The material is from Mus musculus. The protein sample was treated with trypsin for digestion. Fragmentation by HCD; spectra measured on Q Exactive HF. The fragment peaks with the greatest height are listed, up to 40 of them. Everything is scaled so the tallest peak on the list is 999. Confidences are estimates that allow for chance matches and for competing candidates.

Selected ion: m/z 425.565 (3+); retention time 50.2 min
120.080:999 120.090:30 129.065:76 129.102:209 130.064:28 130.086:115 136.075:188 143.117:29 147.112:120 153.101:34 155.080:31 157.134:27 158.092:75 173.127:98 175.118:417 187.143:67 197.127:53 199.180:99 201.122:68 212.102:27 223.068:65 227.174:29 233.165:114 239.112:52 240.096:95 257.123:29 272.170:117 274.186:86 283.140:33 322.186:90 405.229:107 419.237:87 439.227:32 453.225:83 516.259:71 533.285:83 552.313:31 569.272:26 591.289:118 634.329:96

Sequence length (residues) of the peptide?
Residues: 11.

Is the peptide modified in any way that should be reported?
The answer is no.

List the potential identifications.
QQISLATQMVR [0.99]

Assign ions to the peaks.
y1-NH3: 158.09
y1: 175.12
b2-H2O: 239.11
b2-NH3: 240.10
b2: 257.12
y2: 274.19
y3: 405.23
b4-H2O: 439.23
y4-NH3: 516.26
y4: 533.29
b5-H2O: 552.31
y5: 634.33

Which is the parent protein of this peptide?
T-complex protein 1 subunit epsilon (Cct5, P80316), residues 515 to 525.

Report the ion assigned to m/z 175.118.
The peak at m/z 175.118 comes from y1, that is, the last residue (R), charge 1+.